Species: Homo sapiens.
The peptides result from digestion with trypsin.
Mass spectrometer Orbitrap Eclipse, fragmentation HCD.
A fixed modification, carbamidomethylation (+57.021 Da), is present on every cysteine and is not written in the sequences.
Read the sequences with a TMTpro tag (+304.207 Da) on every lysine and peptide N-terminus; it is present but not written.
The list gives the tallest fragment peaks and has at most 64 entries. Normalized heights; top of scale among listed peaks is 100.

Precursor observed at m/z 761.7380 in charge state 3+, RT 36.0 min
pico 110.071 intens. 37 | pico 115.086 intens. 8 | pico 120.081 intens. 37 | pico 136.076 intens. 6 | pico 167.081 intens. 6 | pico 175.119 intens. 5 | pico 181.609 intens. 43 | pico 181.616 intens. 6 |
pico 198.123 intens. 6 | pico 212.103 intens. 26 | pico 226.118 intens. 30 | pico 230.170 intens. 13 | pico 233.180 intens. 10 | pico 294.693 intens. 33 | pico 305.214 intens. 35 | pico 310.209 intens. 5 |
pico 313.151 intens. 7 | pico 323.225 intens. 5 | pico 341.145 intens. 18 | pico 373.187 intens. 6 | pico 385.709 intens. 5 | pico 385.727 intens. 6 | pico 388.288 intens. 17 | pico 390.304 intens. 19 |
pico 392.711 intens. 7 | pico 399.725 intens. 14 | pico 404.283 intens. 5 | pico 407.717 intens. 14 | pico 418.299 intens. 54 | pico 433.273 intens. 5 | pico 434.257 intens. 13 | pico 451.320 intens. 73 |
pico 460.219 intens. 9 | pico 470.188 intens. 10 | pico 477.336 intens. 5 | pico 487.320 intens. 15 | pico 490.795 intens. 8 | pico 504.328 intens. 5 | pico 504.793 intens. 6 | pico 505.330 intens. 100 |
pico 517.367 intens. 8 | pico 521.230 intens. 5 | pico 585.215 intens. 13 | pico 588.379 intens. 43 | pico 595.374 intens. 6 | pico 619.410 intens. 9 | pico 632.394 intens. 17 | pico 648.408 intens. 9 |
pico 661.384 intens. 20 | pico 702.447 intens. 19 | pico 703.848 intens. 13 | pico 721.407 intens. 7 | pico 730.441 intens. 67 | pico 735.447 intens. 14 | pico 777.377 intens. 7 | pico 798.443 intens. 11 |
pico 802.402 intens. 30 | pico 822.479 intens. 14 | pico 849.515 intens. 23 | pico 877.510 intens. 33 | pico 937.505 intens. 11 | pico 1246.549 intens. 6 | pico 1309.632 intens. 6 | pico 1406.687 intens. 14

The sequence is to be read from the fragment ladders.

For precursor m/z 761.7380 and charge 3+: neutral mass 2282.192 Da.

y series, read from the C-terminus, beginning at water plus a proton (19.018):
y1 451.320: +432.302 = K(+304.21)
y2 588.379: +137.059 = H
y3 735.447: +147.068 = F
y4 822.479: +87.032 = S
y5 937.505: +115.026 = D
y? 1309.632: +372.127 = a stretch of undetermined residues
y? 1406.687: +97.055 = P
Final y -> MH+: 876.51 = a stretch of undetermined residues

b series, reading in from the N-terminus, initial value a proton (1.007):
b1 418.299: +417.292 = L/I with the terminal +304.21
b2 505.330: +87.031 = S
b4 730.441: +225.111 = a gap that could be P + Q
b5 877.510: +147.069 = F

From these steps alone: LS{225.111}FP{372.127}DSFHK. Read L as L or I.

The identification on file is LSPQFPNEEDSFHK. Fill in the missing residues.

- PQ: calculated 225.111, observed 225.111
- NEE: calculated 372.128, observed 372.127
Whole peptide: calculated 2282.183 Da, measured 2282.192.

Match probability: 0.99
Fragment annotation:
110.071 H immonium
120.081 F immonium
198.123 internal PQ-CO
212.103 internal PN
226.118 internal PQ
294.693 y2^2+
305.214 tag ion
313.151 internal SPQ
341.145 internal PNE
373.187 internal PQF
390.304 a1
418.299 b1
451.320 y1
460.219 internal SPQF
470.188 internal PNEE
477.336 a2
487.320 b2-H2O
505.330 b2
585.215 internal PNEED
588.379 y2
702.447 a4
703.848 y9^2+
730.441 b4
735.447 y3
777.377 y10^2+
822.479 y4
849.515 a5
877.510 b5
937.505 y5
1309.632 y8
1406.687 y9